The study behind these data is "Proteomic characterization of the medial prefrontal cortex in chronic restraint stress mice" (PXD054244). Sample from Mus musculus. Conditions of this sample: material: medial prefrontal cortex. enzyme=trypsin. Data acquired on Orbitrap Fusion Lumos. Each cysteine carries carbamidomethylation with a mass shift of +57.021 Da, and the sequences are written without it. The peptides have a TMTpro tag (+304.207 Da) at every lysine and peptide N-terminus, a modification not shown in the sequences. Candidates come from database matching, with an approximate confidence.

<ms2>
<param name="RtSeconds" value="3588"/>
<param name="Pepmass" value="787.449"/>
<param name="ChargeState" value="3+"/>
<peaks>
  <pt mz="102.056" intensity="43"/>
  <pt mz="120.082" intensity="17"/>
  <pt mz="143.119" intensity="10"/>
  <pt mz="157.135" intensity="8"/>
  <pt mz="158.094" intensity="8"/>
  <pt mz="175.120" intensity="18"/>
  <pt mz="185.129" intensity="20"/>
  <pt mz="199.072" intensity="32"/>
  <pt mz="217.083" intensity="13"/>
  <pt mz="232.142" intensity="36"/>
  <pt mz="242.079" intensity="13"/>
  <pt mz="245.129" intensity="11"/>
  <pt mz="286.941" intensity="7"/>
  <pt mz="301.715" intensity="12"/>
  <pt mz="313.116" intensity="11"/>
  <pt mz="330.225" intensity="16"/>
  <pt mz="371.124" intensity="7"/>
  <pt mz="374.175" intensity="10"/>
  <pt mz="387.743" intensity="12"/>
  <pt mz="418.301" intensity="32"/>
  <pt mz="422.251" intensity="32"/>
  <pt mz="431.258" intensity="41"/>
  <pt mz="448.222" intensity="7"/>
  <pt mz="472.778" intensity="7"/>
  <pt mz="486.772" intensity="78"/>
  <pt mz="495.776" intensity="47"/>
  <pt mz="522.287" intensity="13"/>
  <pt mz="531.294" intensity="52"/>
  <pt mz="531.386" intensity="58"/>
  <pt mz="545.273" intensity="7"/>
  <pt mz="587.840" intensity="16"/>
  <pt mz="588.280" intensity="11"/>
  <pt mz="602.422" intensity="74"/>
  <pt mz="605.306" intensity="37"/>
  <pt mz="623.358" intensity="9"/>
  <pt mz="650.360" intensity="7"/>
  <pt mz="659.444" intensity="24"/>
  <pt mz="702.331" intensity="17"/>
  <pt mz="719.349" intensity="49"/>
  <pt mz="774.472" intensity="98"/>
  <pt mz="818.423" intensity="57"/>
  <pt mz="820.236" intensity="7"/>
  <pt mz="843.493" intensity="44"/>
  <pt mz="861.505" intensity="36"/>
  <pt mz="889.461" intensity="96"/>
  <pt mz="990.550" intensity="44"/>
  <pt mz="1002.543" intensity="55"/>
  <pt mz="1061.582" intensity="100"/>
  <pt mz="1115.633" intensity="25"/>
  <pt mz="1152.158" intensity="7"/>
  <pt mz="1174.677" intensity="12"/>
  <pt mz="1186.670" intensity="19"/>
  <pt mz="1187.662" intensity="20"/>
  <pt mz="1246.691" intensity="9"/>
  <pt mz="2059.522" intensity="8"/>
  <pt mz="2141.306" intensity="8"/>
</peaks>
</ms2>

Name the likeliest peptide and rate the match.
LLAGDSEALALLAVNPFEGR
Confidence: secure, 99%

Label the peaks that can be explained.
immonium E (102.056), immonium F (120.082), int. LA-CO (157.135), y1-NH3 (158.094), y1 (175.120), int. LA (185.129), int. SE-H2O (199.072), int. SE (217.083), y2 (232.142), int. PF (245.129), int. PFE (374.175), b1 (418.301), b2 (531.386), y5-NH3 (588.280), b3 (602.422), y5 (605.306), b4 (659.444), y6-NH3 (702.331), y6 (719.349), b5 (774.472), y7 (818.423), b6-H2O (843.493), b6 (861.505), y8 (889.461), b7 (990.550), y9 (1002.543), b8 (1061.582), y10 (1115.633), b9 (1174.677), y11 (1186.670)

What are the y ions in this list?
y1, y2, y5, y6, y7, y8, y9, y10 and y11.

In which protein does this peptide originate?
Lipase maturation factor 1 (Lmf1, Q3U3R4), residues 489 to 508.